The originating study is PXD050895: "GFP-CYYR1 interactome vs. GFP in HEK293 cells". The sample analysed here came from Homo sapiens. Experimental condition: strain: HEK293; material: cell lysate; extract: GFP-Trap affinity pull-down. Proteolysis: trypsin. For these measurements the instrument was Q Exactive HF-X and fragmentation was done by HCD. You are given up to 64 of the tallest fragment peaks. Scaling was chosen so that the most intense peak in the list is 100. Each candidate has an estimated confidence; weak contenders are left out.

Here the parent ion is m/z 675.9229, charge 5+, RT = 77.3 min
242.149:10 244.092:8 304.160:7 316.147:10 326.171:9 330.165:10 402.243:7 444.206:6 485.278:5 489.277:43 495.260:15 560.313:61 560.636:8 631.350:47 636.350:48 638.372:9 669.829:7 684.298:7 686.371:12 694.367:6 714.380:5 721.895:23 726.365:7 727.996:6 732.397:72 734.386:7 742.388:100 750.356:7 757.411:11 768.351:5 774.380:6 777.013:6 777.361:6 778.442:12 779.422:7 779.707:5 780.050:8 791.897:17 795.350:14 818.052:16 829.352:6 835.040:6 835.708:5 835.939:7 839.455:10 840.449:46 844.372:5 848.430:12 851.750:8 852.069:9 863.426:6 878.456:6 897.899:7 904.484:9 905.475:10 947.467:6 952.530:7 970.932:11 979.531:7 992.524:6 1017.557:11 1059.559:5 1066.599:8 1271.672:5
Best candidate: SDLQM[Oxidation]AVLSFEKDDDHNGHIDFITAASNLR
Estimated confidence: highly likely, 90%
Could also be: none in contention
Monoisotopic mass: 3374.5837 Da | Explained intensity: 30% | Backbone bonds with an ion: 9 of 29 | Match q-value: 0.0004 | Protein's organism: Homo sapiens | Order not shown by the fragments: S1-L3, M5-D21, N28-R30
Peak annotations: 316.147 = b3 | 402.243 = y3 | 444.206 = b4 | 489.277 = y4 | 560.313 = y5 | 631.350 = y6 | 714.380 = y7-H2O | 732.397 = y7 | 795.350 = b21^3 | 844.372 = b22^3